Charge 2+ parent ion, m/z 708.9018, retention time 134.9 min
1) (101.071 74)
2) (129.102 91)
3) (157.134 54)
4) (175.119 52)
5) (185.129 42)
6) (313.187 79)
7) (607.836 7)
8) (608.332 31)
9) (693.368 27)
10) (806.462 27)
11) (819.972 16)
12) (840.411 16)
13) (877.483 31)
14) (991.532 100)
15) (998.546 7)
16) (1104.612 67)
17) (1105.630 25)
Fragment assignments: y1 +R at 175.119, y5 at 693.368, y7 +AI at 877.483, y8 +N at 991.532, y9 +L at 1104.612, b2 +AL at 185.129, b3 +Q at 313.187, y10-H2O^2+ at 607.836, y10-NH3^2+ at 608.332, a2 at 157.134, immonium Q at 101.071
Putative peptide: ALQLNAINEFKR - 99%
Molecular formula: C63H105N19O18; Precursor mass error: +0.4 ppm; Backbone bonds with an ion: 6 of 11; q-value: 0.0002; Source protein: Chromosomal replication initiator protein DnaA (dnaA, P0A116); Neutral mass: 1415.789 Da; Residues the ladder does not order: A1-L2, A6-I7, N8-K11

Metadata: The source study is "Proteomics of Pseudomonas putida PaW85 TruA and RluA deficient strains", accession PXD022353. The sample under study is from Pseudomonas putida KT2440. Recorded for this sample: strain: PaW85 (KT2440 isogenic); material: whole cells; genotype: wild type; medium: M9 glucose + casamino acids; time: mid-log phase. For digestion, trypsin was used. Instrument for these spectra: LTQ Orbitrap XL.